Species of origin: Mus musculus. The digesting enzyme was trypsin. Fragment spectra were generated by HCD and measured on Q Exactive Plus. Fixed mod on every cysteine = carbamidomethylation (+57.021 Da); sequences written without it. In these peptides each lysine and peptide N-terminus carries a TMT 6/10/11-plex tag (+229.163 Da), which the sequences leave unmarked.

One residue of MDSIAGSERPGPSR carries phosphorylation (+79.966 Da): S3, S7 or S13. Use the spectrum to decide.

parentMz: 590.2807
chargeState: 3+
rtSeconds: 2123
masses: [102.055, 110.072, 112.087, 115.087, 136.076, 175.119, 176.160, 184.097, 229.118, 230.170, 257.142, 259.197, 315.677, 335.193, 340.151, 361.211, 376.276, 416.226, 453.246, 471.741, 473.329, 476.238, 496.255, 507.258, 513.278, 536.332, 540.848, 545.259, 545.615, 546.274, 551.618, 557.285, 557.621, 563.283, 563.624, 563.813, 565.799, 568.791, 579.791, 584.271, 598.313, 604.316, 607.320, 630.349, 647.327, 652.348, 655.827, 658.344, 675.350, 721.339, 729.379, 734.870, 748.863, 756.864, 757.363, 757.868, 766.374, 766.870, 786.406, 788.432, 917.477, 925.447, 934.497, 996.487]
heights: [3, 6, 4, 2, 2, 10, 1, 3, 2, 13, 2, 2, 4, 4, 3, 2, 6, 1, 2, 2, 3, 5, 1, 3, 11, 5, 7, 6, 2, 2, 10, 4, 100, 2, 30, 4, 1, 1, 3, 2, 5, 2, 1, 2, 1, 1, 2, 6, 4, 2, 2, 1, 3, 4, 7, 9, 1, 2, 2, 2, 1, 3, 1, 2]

When tested against y(9)^2 at 471.741 and y(10)^2 at 507.258, the placement at S3 holds and the placement at S7 does not. y(6)^2 at 335.193, y(10)^2 at 507.258 and y(5) at 513.278 can be matched with the modification on S3, but not with it on S13. It sits on S3: MDS(ph)IAGSERPGPSR.

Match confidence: 0.99
Labelled peaks: 175.12 -> y(1) +R, 416.23 -> y(4) +GPS, 513.28 -> y(5) +P, 257.14 -> y(5)^2, 335.19 -> y(6)^2 +R, 471.74 -> y(9)^2 +GSE, 507.26 -> y(10)^2 +A, 361.21 -> b(1) +M, 476.24 -> b(2) +D, 496.26 -> y(5)-NH3, 652.35 -> y(6)-NH3, 925.45 -> y(9)-NH3, 996.49 -> y(10)-NH3, 598.31 -> y(12)-H3PO4^2, 655.83 -> y(13)-H3PO4^2, 545.26 -> b(3)-H3PO4, 658.34 -> b(4)-H3PO4, 729.38 -> b(5)-H3PO4, 786.41 -> b(6)-H3PO4, 579.79 -> b(9)-H3PO4^2, 557.62 -> precursor-H3PO4^3, 584.27 -> precursor-H2O^3, 102.06 -> Imm-E, 112.09 -> Imm-R-NH3, 230.17 -> cleaved tag